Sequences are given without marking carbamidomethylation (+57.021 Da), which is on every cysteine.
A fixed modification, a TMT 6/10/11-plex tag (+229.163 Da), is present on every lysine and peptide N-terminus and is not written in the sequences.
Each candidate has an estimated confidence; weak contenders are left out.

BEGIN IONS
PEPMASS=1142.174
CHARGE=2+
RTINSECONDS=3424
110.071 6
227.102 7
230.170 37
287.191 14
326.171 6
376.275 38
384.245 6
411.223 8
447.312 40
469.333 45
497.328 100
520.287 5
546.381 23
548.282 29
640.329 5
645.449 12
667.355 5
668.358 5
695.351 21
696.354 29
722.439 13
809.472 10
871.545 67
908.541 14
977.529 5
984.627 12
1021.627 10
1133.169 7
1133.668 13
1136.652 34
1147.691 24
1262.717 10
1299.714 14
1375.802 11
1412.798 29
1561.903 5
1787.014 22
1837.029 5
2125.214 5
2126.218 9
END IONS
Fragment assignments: 227.10 int(PE), 230.17 whole tag, 287.19 b1, 326.17 int(PEV), 376.28 y1, 384.25 b2, 447.31 y2, 469.33 a3, 497.33 b3, 546.38 y3, 640.33 int(PQSVLD), 645.45 y4, 722.44 b5, 809.47 b6, 871.55 y6, 908.54 b7, 984.63 y7, 1021.63 b8, 1133.17 precursor-18^2, 1133.67 precursor-17^2, 1136.65 b9, 1147.69 y8, 1262.72 y9, 1299.71 b10, 1375.80 y10, 1412.80 b11, 1561.90 y12, 1787.01 y14, 1837.03 b15
Assignment: GPIPQSVLDYLPEVVAK
Estimated confidence: confident
Modified residues: only the fixed ones
Monoisotopic mass: 2282.3292 Da
Bond coverage: 14 of 16
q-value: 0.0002
Residues the ladder does not order: P4-Q5, P12-E13

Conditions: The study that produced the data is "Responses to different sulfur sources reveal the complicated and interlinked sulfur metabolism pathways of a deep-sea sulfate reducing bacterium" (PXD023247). Sample organism: Oceanidesulfovibrio marinus. Sample details: run type: fraction series; strain: CS1; material: cells. The digesting enzyme was trypsin. Which instrument and fragmentation? Q Exactive Plus and HCD.